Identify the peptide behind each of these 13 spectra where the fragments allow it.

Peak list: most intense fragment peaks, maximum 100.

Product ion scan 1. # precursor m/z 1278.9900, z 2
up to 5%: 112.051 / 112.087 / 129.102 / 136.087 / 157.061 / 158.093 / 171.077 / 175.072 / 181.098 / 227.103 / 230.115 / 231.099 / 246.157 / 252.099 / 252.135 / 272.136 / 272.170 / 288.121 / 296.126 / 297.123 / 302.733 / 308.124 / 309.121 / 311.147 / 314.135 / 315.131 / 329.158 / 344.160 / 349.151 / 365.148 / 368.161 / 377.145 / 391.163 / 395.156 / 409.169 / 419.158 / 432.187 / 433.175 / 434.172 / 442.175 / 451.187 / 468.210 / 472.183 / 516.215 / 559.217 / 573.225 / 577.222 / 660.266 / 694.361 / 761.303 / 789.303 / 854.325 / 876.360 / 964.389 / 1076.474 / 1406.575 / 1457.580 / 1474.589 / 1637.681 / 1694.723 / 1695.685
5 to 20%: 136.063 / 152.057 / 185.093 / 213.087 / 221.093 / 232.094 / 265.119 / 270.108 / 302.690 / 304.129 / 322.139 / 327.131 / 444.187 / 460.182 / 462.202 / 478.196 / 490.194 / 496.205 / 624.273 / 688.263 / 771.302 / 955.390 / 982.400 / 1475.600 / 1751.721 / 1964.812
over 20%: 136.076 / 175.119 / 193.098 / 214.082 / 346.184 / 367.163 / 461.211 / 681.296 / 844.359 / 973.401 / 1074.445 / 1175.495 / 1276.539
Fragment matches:
y1 +R 175.119
y3 +GN 346.184
y4 +D 461.211
y5 +Y 624.273
y6 +G 681.296
y7 +Y 844.359
y8 +E 973.401
y9 +T 1074.445
y10 +T 1175.495
y11 +T 1276.539
b2 +SS 175.072
b3 +G 232.094
b4 +Y 395.156
b5 +T 496.205
y1-NH3 158.093
y2-NH3 272.136
y3-NH3 329.158
y4-NH3 444.187
y8-H2O 955.390
y14-H3PO4 1637.681
y16-H3PO4 1751.721
y16-H3PO4²⁺ 876.360
y18-H3PO4²⁺ 982.400
b2-H2O 157.061
b3-H2O 214.082
b4-H2O 377.145
b5-H2O 478.196
a4 367.163
a5 468.210
internal PD-CO 185.093
internal GY-CO 193.098
internal PD 213.087
internal GY 221.093
internal ET 231.099
internal YT 265.119
internal PDG 270.108
internal TPD-H2O 296.126
internal GYT-H2O 304.129
internal SGY 308.124
internal TPD 314.135
internal GYT 322.139
internal PDGG 327.131
internal SGYT 409.169
internal PDGGY 490.194
imm(R-NH3) 112.087
imm(Y) 136.076
Putative peptide: SSGYTPDGGYS(+79.97)ETTTEYGYDGNR (0.98)
Chemical formula: C104H146N27O47P; Species: Neurospora crassa

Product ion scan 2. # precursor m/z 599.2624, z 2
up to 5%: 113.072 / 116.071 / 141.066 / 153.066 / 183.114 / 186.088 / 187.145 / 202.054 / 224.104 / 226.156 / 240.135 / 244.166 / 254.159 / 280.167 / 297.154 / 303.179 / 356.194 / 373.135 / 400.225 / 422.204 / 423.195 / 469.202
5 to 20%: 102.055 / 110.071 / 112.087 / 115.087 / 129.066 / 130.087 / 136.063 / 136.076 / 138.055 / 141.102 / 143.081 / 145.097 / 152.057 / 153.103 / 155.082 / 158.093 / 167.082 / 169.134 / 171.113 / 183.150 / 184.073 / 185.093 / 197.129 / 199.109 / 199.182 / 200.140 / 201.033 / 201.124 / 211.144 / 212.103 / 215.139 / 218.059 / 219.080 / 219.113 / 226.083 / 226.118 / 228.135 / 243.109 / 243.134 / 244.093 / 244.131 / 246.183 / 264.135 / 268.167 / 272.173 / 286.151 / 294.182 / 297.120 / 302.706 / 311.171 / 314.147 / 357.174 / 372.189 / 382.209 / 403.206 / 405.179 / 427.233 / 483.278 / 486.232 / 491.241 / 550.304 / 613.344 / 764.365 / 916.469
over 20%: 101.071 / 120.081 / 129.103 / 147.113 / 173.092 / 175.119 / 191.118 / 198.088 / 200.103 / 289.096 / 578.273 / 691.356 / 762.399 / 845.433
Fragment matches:
y1 +R 175.119
y3 +GA 303.179
y5 +GM 491.241
y6 +S 578.273
y7 +L 691.356
y8 +A 762.399
b2 +GC(+57.02) 218.059
b3 +A 289.096
y1-NH3 158.093
y3-NH3 286.151
y9-CH4SO 845.433
y10-CH4SO 916.469
imm(R-NH3) 112.087
Putative peptide: GC(+57.02)AM(+15.99)ALSGMGAR (0.99)
Chemical formula: C45H80N16O16S3; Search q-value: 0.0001; Species: Neurospora crassa

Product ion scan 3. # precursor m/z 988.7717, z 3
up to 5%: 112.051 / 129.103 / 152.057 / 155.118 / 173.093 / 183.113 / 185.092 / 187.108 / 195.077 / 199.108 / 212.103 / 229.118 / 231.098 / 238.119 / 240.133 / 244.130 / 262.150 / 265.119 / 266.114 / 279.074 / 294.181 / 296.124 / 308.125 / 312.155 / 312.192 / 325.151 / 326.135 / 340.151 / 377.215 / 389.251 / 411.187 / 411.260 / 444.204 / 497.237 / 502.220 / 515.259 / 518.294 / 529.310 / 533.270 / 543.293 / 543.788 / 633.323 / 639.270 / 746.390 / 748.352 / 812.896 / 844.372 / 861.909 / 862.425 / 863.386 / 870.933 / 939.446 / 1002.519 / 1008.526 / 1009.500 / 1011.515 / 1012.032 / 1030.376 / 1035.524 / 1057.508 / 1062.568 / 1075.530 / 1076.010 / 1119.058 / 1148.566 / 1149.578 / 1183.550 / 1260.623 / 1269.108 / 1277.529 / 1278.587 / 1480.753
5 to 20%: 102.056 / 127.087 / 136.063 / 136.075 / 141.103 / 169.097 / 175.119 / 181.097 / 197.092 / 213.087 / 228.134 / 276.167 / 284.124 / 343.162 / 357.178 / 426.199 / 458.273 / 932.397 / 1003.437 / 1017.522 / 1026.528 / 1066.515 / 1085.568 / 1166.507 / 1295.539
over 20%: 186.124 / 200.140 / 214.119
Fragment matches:
y1 +R 175.119
y2 +T 276.167
y3 +T 377.215
y7 844.372
y10 +PEL 1183.550
b2 +NV 214.119
b3 +E 343.162
y5-H3PO4 533.270
y7-H3PO4 746.390
y8-H2O 939.446
y10-H3PO4 1085.568
y10-H3PO4²⁺ 543.293
b2-NH3 197.092
b3-H2O 325.151
b3-NH3 326.135
b4-H2O 426.199
b5-H2O 497.237
a2 186.124
internal PTI-H2O 294.181
internal PTI 312.192
internal PTIV 411.260
imm(E) 102.056
Putative peptide: NVETASDPTIVQQGSSS(+79.97)PELGRS(+79.97)STTR (0.25); or NVETASDPTIVQQGSSS(+79.97)PELGRSS(+79.97)TTR (0.20); or NVETAS(+79.97)DPTIVQQGSSSPELGRS(+79.97)STTR (0.10); or NVETAS(+79.97)DPTIVQQGSSSPELGRSS(+79.97)TTR (0.10)
The site of the modification is ambiguous.

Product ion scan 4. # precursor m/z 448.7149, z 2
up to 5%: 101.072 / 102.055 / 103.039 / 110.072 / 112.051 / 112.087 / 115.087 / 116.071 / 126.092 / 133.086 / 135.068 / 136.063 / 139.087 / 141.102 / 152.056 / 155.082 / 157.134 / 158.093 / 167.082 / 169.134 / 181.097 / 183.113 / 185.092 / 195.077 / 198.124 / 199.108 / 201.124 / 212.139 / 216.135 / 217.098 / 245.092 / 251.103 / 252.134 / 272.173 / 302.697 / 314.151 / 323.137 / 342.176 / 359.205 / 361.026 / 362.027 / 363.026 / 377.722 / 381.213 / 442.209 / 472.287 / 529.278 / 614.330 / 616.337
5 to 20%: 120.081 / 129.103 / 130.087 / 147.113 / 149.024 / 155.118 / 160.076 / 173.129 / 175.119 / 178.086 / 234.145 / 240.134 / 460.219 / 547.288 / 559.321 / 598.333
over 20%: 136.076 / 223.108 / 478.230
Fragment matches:
y1 +R 175.119
y3 +PS 359.205
y4 +L 472.287
y5 +S 559.321
y6 +G 616.337
y1-NH3 158.093
y3-NH3 342.176
y6-H2O 598.333
b2-H3PO4 183.113
b3-H3PO4 240.134
imm(R-NH3) 112.087
Putative peptide: S(+79.97)LGSLPSR (0.90)
Chemical formula: C34H62N11O15P; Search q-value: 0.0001; Species: Neurospora crassa

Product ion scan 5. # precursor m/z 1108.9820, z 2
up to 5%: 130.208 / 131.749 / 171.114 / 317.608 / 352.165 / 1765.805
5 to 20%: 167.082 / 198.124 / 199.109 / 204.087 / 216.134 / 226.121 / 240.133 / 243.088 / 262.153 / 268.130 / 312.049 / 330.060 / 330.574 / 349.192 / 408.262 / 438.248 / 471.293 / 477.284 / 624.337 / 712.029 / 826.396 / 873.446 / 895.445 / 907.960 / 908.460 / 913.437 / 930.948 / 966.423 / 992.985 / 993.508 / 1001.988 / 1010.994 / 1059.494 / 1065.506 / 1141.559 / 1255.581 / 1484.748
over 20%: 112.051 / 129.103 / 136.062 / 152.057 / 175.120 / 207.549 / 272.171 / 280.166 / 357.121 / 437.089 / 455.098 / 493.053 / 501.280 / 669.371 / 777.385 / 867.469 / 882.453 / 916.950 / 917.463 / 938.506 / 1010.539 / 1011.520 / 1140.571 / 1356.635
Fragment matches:
y1 +R 175.120
y2 +S 262.153
y5 +PAA 501.280
y7 +PA 669.371
y9 +PT 867.469
y10 +A 938.506
y12 +SD 1140.571
y13 +D 1255.581
y14 +T 1356.635
y15 +K 1484.748
y16-H3PO4²⁺ 777.385
y18-H3PO4²⁺ 882.453
internal APA 240.133
Putative peptide: TSS(+79.97)PLS(+79.97)KTDSDAPTPAPAASR (0.55); or T(+79.97)SSPLS(+79.97)KTDSDAPTPAPAASR (0.25); or TS(+79.97)SPLS(+79.97)KTDSDAPTPAPAASR (0.15)
The site of the modification is ambiguous.
Species: Neurospora crassa

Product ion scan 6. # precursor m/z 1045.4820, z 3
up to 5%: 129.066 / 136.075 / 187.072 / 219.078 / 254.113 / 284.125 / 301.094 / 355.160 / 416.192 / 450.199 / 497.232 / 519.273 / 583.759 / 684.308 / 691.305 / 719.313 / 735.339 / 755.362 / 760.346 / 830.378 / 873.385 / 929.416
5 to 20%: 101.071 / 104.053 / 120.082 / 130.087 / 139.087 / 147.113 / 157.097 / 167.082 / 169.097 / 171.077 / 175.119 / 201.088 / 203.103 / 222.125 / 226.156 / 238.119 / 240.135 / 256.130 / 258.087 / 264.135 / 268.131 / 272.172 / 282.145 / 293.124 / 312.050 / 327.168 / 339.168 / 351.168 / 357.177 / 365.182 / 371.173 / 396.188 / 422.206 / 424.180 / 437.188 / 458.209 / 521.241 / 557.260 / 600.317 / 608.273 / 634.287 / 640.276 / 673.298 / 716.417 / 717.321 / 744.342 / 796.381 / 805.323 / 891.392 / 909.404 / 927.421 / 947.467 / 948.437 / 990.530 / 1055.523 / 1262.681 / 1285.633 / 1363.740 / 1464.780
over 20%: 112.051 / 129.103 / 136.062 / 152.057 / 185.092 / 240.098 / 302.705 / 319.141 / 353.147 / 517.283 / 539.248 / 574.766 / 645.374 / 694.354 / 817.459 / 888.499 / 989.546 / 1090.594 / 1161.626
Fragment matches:
y1 +K 147.113
y4 +PC(+57.02)I 517.283
y5 +K 645.374
y6 +A 716.417
y7 +T 817.459
y8 +A 888.499
y9 +T 989.546
y10 +T 1090.594
y11 +A 1161.626
y12 +T 1262.681
y13 +T 1363.740
y14 +T 1464.780
y21²⁺ 1055.523
b2 +(+42.01)-AS 201.088
y1-H2O 129.103
y1-NH3 130.087
b3-H2O 284.125
b10-H3PO4 927.421
internal PAA 240.135
internal SPP-H2O 264.135
internal SPP 282.145
internal PC(+57.02)I 371.173
internal PAAMS 458.209
imm(M) 104.053
Putative peptide: (+42.01)-ASTSPPSTSS(+79.97)PAAMSSTTTTATTATAKPC(+57.02)IK (0.30); or (+42.01)-ASTS(+79.97)PPSTSSPAAMSSTTTTATTATAKPC(+57.02)IK (0.20); or (+42.01)-ASTSPPSTS(+79.97)SPAAMSSTTTTATTATAKPC(+57.02)IK (0.10); or (+42.01)-ASTSPPS(+79.97)TSSPAAMSSTTTTATTATAKPC(+57.02)IK (0.10)
The site of the modification is ambiguous.

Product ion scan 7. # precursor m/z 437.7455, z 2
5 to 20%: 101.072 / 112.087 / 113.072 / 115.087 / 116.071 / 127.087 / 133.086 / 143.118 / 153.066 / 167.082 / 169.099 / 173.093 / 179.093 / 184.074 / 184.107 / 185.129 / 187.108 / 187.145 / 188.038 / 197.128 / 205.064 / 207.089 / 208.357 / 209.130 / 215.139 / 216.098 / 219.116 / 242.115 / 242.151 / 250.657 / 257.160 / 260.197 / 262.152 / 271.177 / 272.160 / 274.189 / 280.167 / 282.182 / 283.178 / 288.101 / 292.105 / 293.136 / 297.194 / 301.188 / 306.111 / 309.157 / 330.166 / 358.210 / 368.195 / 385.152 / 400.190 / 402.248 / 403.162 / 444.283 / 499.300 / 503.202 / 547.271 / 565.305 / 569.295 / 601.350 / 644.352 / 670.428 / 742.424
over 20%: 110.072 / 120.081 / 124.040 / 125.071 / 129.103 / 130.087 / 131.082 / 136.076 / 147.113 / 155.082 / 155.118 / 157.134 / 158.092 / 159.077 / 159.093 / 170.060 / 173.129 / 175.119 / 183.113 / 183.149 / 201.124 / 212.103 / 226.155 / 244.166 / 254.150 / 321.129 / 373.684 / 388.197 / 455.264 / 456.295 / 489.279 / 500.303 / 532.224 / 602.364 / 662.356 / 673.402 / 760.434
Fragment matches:
y1 +R 175.119
y4 +PAL 456.295
y6 +TI 670.428
b2 +GM(+15.99) 205.064
b3 +T 306.111
y1-NH3 158.092
y2-NH3 271.177
b3-CH4SO 242.115
b3-H2O 288.101
imm(R-NH3) 112.087
Putative peptide: GM(+15.99)TIPALR (0.90)
Chemical formula: C37H67N11O11S; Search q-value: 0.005; Species: Neurospora crassa

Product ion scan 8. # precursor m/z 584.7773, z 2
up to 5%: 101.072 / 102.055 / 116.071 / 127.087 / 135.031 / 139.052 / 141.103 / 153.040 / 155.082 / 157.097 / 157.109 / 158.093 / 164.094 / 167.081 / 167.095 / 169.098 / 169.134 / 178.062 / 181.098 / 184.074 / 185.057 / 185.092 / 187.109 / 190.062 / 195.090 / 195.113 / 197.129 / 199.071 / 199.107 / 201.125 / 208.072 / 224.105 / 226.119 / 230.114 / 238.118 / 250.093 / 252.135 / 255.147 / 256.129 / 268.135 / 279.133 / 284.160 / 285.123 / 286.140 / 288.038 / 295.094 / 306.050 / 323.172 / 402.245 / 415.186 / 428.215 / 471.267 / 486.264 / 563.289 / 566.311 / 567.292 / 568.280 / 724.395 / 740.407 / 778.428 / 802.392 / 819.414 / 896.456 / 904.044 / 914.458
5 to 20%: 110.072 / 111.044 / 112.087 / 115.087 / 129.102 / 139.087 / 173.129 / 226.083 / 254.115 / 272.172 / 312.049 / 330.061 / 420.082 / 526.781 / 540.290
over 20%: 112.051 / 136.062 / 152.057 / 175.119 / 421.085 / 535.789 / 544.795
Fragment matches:
y1 +R 175.119
y2 +P 272.172
b2 +TP 199.107
y1-H2O 157.109
y1-NH3 158.093
y2-NH3 255.147
b2-H2O 181.098
b9-H3PO4 896.456
parent-H3PO4²⁺ 535.789
imm(R-NH3) 112.087
Putative peptide: TPS(+79.97)MLVTSPR (0.40); or T(+79.97)PSMLVTSPR (0.20); or TPSMLVT(+79.97)SPR (0.10); or TPSMLVTS(+79.97)PR (0.05)
The site of the modification is ambiguous.

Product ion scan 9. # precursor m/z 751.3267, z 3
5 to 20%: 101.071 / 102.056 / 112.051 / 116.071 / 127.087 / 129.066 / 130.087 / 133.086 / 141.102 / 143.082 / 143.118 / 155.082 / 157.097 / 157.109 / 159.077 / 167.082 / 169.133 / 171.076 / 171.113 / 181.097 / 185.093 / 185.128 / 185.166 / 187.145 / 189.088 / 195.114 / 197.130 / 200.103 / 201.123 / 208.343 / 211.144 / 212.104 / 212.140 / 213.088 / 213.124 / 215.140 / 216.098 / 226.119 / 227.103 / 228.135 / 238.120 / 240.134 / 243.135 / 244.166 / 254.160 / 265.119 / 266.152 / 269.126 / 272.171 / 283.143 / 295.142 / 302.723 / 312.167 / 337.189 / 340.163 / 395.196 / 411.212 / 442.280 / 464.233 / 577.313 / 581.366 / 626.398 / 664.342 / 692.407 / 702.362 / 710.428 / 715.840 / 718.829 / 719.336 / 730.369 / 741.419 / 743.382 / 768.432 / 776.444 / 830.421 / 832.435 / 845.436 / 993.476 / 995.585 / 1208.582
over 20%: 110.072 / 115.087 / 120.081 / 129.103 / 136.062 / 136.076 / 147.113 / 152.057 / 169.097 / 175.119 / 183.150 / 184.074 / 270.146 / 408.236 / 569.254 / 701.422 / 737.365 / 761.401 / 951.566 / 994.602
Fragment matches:
y1 +R 175.119
y4 +AMS 464.233
y5 +I 577.313
y6 +S 664.342
y7 +P 761.401
b2 +TS 189.088
y1-H2O 157.109
y7-H2O 743.382
y8-H3PO4 830.421
y9-H3PO4 993.476
y12-H3PO4 1208.582
b2-H2O 171.076
b3-H2O 270.146
internal GSA 216.098
imm(F) 120.081
imm(Y) 136.076
Putative peptide: TSVFGGSFYGSAYS(+79.97)PSIAMSR (0.90)
Chemical formula: C97H143N24O34PS; Species: Neurospora crassa

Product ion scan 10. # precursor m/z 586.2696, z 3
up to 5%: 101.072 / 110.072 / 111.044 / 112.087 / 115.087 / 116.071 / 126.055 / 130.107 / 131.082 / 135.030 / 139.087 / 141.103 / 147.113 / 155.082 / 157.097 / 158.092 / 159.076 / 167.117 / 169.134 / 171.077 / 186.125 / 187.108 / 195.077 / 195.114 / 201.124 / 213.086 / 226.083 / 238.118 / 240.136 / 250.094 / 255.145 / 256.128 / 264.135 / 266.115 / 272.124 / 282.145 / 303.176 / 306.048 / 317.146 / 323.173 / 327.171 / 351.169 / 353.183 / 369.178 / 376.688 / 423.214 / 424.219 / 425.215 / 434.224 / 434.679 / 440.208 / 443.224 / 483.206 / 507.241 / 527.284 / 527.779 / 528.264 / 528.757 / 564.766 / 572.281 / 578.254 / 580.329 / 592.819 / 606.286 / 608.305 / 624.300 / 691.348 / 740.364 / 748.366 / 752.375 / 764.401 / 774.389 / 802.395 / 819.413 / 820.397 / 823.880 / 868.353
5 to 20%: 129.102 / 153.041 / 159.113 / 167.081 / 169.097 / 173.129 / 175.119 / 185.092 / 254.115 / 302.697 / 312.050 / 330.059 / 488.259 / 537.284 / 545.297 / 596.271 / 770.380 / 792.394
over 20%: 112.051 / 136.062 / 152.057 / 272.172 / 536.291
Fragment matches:
y1 +R 175.119
y2 +P 272.172
y8 868.353
y8²⁺ 434.679
y9²⁺ +P 483.206
b2 +AP 169.097
b3 +S 256.128
b4 +P 353.183
b5 +S 440.208
b7 +PS 624.300
b9 +PA 792.394
y1-NH3 158.092
y2-NH3 255.145
y8-H3PO4 770.380
y9-H3PO4²⁺ 434.224
b3-H2O 238.118
b7-H2O 606.286
b9-H2O 774.389
a2 141.103
imm(R-NH3) 112.087
Putative peptide: APSPSPSPAPPSGSST(+79.97)PR (0.35); or APSPSPSPAPPSGS(+79.97)STPR (0.30); or APSPSPSPAPPS(+79.97)GSSTPR (0.20); or APSPSPSPAPPSGSS(+79.97)TPR (0.10)
The site of the modification is ambiguous.
Species: Neurospora crassa

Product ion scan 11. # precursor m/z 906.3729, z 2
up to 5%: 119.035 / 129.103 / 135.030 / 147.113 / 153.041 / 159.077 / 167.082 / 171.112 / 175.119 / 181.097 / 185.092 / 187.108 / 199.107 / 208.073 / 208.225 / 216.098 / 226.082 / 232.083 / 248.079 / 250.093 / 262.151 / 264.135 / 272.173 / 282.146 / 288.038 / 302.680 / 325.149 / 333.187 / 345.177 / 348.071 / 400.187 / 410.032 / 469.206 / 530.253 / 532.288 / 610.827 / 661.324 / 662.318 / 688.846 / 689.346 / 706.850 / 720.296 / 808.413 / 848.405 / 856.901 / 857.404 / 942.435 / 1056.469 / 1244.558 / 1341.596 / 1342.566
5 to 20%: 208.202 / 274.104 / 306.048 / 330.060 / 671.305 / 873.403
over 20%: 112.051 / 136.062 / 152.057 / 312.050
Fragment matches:
y1 +R 175.119
y2 +S 262.151
y3 +A 333.187
y5 +AQ 532.288
y6 +E 661.324
y8 +PD 873.403
y13²⁺ 720.296
b2 +TG 159.077
b3 +D 274.104
y9-H3PO4 942.435
y10-H3PO4 1056.469
y12-H3PO4 1244.558
y13-H3PO4 1341.596
y13-H3PO4²⁺ 671.305
parent-H3PO4²⁺ 857.404
Putative peptide: TGDVPSTNS(+79.97)PDEAQASR (0.98)
Chemical formula: C68H111N22O34P; Species: Neurospora crassa

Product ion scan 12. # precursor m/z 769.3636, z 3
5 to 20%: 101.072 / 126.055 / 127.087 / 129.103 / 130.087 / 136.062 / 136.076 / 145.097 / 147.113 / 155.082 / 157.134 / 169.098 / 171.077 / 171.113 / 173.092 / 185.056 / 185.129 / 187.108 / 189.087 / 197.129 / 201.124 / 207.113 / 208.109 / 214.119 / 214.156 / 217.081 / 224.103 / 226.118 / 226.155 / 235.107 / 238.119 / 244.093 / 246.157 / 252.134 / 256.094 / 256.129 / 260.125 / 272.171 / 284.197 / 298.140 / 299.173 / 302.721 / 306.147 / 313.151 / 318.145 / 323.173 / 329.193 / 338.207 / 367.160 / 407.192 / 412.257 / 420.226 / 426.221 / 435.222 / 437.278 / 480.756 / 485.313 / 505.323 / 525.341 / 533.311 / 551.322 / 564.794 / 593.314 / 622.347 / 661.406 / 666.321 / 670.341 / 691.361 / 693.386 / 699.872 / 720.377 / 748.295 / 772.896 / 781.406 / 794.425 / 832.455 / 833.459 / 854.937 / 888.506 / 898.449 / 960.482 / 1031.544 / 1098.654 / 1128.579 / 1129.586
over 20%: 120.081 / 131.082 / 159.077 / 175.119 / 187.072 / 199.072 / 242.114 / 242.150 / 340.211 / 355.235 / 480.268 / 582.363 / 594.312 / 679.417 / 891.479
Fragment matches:
y1 +K 147.113
y5 485.313
y6 +P 582.363
y7 +P 679.417
y7²⁺ 340.211
b2 +DA 187.072
b3 +G 244.093
y1-H2O 129.103
y1-NH3 130.087
a2 159.077
Putative peptide: DAGSGS(+79.97)LPRT(+79.97)PTDLVPPGPALK (0.30); or DAGSGSLPRT(+79.97)PT(+79.97)DLVPPGPALK (0.20); or DAGS(+79.97)GSLPRT(+79.97)PTDLVPPGPALK (0.20); or DAGSGS(+79.97)LPRTPT(+79.97)DLVPPGPALK (0.05)
The site of the modification is ambiguous.

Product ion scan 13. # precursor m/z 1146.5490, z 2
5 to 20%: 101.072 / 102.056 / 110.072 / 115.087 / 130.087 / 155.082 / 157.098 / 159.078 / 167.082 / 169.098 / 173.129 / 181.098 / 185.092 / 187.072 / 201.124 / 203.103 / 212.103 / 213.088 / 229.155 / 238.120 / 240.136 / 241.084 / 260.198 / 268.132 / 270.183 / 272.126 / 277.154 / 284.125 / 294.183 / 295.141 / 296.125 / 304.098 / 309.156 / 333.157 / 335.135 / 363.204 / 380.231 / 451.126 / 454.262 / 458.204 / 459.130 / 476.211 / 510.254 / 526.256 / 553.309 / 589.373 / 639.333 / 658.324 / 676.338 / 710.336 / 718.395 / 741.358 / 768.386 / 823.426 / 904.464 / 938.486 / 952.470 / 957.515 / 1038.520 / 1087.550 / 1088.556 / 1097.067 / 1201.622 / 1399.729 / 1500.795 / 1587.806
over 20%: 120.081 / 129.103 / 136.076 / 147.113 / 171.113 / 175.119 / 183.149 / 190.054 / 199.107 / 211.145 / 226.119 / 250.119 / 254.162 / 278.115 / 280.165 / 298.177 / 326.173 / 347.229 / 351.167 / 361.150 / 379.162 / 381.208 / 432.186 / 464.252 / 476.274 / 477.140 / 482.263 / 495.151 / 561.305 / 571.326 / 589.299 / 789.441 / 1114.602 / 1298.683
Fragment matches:
y1 +K 147.113
y2 +L 260.198
y3 +S 347.229
y4 +E 476.274
y6 +EI 718.395
y7 +A 789.441
y8 +D 904.464
y10 +PL 1114.602
y11 +S 1201.622
y12 +P 1298.683
y13 +T 1399.729
y14 +T 1500.795
y15 +S 1587.806
b4 495.151
y1-H2O 129.103
y1-NH3 130.087
b3-H3PO4 296.125
b4-H2O 477.140
a1 102.056
internal PLS-H2O 280.165
internal PLS 298.177
internal PLD 326.173
internal PSPLD 510.254
internal PLDAEI 639.333
Putative peptide: (+42.01)-SS(+79.97)PTPLSTTPSPLDAEIESLK (0.55); or (+42.01)-S(+79.97)SPTPLSTTPSPLDAEIESLK (0.25); or (+42.01)-SSPT(+79.97)PLSTTPSPLDAEIESLK (0.15)
The site of the modification is ambiguous.
Species: Neurospora crassa

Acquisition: Species of origin: Neurospora crassa. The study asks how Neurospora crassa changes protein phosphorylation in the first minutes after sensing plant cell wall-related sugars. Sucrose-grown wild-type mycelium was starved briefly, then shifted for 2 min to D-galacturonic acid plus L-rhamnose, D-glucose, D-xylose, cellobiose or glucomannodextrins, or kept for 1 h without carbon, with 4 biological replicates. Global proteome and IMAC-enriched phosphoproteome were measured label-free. Proteins were digested with trypsin. Acquired on Q Exactive.